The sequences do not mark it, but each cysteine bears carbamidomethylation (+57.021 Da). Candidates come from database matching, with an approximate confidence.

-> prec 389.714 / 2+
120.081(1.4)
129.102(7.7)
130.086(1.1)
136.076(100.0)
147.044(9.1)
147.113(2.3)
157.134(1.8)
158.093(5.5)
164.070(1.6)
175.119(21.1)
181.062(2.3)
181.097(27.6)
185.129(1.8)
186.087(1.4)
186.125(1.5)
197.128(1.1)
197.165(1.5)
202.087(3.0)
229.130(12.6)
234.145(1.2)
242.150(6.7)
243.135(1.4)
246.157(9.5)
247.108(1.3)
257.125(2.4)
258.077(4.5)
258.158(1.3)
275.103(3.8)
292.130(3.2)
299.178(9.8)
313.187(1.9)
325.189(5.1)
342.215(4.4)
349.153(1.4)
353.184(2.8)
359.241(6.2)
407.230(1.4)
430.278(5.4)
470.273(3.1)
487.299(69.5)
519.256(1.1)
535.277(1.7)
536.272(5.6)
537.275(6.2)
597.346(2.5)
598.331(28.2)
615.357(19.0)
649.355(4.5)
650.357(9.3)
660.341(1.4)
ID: YQGAIAR (prob. 99%)
Modifications: none | Calculated monoisotopic mass: 777.4133 Da | Intensity explained: 72% | Bonds covered: 6 of 6 | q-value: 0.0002 | From protein: Acetyl-coenzyme A thioesterase (Acot12, Q9DBK0) | Location: 315-321 | Protein's organism: Mus musculus
What each peak is: [(136.076, "immonium Y"), (487.299, "y5"), (598.331, "y6-NH3"), (175.119, "y1"), (615.357, "y6"), (229.130, "y2-NH3"), (246.157, "y2"), (242.150, "internal-GAI"), (359.241, "y3"), (158.093, "y1-NH3"), (430.278, "y4"), (342.215, "y3-NH3"), (275.103, "b2-NH3"), (292.130, "b2"), (470.273, "y5-NH3"), (257.125, "internal-QGA"), (313.187, "internal-GAIA"), (185.129, "internal-AI"), (157.134, "internal-AI-CO"), (349.153, "b3"), (186.087, "internal-QG")]

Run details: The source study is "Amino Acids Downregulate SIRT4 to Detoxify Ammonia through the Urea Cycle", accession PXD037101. This one is from Mus musculus. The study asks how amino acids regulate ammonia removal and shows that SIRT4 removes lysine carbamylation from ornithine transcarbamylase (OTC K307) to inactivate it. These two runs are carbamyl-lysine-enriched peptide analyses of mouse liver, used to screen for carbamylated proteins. Protease for the digest: trypsin. Spectra were acquired by HCD fragmentation; the instrument was Orbitrap Fusion Lumos.